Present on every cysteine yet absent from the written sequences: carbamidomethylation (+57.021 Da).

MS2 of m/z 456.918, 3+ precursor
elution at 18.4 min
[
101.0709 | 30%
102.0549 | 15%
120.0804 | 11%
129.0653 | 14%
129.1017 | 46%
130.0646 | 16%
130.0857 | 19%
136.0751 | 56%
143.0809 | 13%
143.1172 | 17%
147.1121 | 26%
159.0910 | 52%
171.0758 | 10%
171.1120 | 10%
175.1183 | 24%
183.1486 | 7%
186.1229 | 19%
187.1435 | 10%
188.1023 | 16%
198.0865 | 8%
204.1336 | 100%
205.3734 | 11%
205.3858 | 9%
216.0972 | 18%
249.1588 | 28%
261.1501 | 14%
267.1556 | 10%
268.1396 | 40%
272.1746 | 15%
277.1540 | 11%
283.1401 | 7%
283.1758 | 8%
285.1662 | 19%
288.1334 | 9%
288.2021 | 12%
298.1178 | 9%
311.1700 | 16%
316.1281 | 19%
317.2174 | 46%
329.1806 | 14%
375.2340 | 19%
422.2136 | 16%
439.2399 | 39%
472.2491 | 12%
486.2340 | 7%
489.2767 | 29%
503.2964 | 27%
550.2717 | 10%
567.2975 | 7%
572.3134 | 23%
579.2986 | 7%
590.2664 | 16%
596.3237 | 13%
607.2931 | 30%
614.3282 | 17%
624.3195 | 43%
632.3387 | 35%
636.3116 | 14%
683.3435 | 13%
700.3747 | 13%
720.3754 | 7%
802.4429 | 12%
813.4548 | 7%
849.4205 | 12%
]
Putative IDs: {"QRPGQGLEWIGK": "almost certain"}
Mods: none
Intensity explained: 61%
Bond coverage: 9 of 11
Peak labels: 204.1336 (y2) | 159.0910 (immonium W) | 317.2174 (y3) | 129.1017 (y1-H2O) | 624.3195 (b6) | 268.1396 (b2-NH3) | 439.2399 (b4) | 632.3387 (y5) | 607.2931 (b6-NH3) | 101.0709 (a1) | 503.2964 (y4) | 147.1121 (y1) | 285.1662 (b2) | 316.1281 (int. EW) | 130.0857 (y1-NH3) | 186.1229 (y2-H2O) | 143.1172 (int. GL-CO) | 614.3282 (y5-H2O) | 422.2136 (b4-NH3) | 102.0549 (immonium E) | 596.3237 (a6) | 802.4429 (y7) | 849.4205 (b8-NH3) | 171.1120 (int. GL) | 267.1556 (b2-H2O) | 550.2717 (b5-NH3) | 298.1178 (int. EW-H2O) | 288.1334 (int. EW-CO) | 283.1401 (int. PGQ) | 486.2340 (int. GLEW) | 567.2975 (b5) | 720.3754 (b7-NH3)

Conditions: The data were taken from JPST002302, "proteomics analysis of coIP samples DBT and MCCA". The biological material was derived from Mus musculus. Conditions of this sample: genotype: wild type; treatment: IgG control pull-down. Cleaved with trypsin. Acquisition: HCD on Q Exactive.